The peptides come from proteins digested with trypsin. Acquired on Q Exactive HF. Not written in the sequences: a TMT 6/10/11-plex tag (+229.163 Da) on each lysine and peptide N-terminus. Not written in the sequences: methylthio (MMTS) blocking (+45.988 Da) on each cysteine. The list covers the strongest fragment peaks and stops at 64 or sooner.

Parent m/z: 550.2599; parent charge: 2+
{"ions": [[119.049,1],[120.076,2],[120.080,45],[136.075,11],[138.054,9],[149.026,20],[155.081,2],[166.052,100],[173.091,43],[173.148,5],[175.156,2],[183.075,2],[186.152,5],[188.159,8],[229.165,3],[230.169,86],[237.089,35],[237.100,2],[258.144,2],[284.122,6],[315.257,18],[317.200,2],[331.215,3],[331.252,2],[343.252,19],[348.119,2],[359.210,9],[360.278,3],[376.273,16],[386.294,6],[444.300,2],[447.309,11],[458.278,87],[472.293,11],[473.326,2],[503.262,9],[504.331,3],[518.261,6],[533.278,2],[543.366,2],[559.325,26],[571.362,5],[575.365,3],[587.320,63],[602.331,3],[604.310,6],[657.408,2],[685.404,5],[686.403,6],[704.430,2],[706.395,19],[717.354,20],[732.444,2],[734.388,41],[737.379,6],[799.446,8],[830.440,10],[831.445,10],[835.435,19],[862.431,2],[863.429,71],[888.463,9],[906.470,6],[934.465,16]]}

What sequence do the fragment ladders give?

The 2+ precursor at m/z 550.2599 corresponds to a neutral mass of 1098.505 Da.

The b ladder begins at 1.007 (a proton) and is read from the N-terminus:
b1 343.252: +342.245 = L/I with the terminal +229.16
b2 458.278: +115.026 = D
b3 587.320: +129.042 = E
b4 734.388: +147.068 = F
b5 863.429: +129.041 = E
b6 934.465: +71.036 = A
From the final b ion to the full peptide (MH+, water subtracted): 147.04 = M(+15.99)

Peptide match IDEFEAM[Oxidation]; calc. mass 1098.511 Da. Caveat: nothing in these steps tells L from I.

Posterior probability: 99%
Assigned peaks:
y1 166.052
b2 458.278
tag ion 230.169
b5 863.429
b3 587.320
immonium F 120.080
y2-CH4SO 173.091
b4 734.388
y2 237.089
a3 559.325
b1 343.252
a4 706.395
a5 835.435
a1 315.257
b6 934.465
precursor-CH4SO++ 518.261
a6 906.470
y3-H2O 348.119